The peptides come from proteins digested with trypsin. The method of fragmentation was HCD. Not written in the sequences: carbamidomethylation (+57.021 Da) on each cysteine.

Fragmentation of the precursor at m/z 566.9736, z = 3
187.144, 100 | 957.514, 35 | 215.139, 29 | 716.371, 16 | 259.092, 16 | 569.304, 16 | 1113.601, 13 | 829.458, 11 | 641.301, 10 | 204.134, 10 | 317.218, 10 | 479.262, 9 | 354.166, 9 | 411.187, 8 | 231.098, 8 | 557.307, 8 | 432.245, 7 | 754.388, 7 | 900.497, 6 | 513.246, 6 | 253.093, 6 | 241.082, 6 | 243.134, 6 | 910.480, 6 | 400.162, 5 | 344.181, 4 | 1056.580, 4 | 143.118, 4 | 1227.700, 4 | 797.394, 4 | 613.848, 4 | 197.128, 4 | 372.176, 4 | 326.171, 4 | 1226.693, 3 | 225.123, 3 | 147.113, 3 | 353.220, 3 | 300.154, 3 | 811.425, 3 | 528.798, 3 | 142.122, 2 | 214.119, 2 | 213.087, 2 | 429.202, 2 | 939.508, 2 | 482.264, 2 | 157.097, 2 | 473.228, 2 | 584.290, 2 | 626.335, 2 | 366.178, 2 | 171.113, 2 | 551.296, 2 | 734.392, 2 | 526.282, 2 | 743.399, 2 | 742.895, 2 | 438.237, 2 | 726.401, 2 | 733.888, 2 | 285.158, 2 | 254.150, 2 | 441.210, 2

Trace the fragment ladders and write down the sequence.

With a charge of 3+, the precursor at m/z 566.9736 amounts to 1697.899 Da as a neutral molecule.

y series, read from the C-terminus, beginning at water plus a proton (19.018):
y1 147.113: +128.095 = K
y2 204.134: +57.021 = G
y3 317.218: +113.084 = L/I
y4 432.245: +115.027 = D
y5 569.304: +137.059 = H
y6 716.371: +147.067 = F
y7 829.458: +113.087 = L/I
y8 900.497: +71.039 = A
y9 957.514: +57.017 = G
y10 1056.580: +99.066 = V
y11 1113.601: +57.021 = G
y12 1226.693: +113.092 = L/I
The gap from the last y ion to the whole peptide (MH+) is 472.21, which corresponds to a gap that this step does not resolve

From a start of one proton (1.007), the b ions read from the N-terminal end:
b2 215.139: +214.132 = a gap that fits L/I + T (order open)
b3 344.181: +129.042 = E
b4 473.228: +129.047 = E

Combined: [214.132 Da]EELGVGALFHDLGK. These steps give only the mass of each gap. Leu and Ile weigh the same, so both are written L.

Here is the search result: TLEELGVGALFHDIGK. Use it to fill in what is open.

214.132 Da is TL, whose residues add up to 214.132.
Its calculated mass is 1697.899 Da, and the precursor gives 1697.899.

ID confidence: 0.99
Matched peaks:
- 143.118: internal LG-CO
- 147.113: y1
- 157.097: internal GV
- 171.113: internal LG
- 187.144: a2
- 197.128: b2-H2O
- 204.134: y2
- 214.119: internal GVG
- 215.139: b2
- 225.123: internal LE-H2O
- 231.098: internal EE-CO
- 241.082: internal EE-H2O
- 243.134: internal LE
- 253.093: internal HD
- 259.092: internal EE
- 285.158: y5(2+)
- 300.154: internal ELG
- 317.218: y3
- 326.171: b3-H2O
- 344.181: b3
- 354.166: internal LEE-H2O
- 366.178: internal HDI
- 372.176: internal LEE
- 400.162: internal FHD
- 429.202: internal EELG
- 432.245: y4
- 473.228: b4
- 479.262: y9(2+)
- 513.246: internal LFHD
- 528.798: y10(2+)
- 551.296: y5-H2O
- 557.307: y11(2+)
- 569.304: y5
- 613.848: y12(2+)
- 716.371: y6
- 733.888: y14-H2O(2+)
- 734.392: y14-H2O(2+) 13C
- 742.895: y14(2+)
- 743.399: y14(2+) 13C
- 829.458: y7
- 900.497: y8
- 939.508: y9-H2O
- 957.514: y9
- 1056.580: y10
- 1113.601: y11
- 1226.693: y12
- 1227.700: y12 13C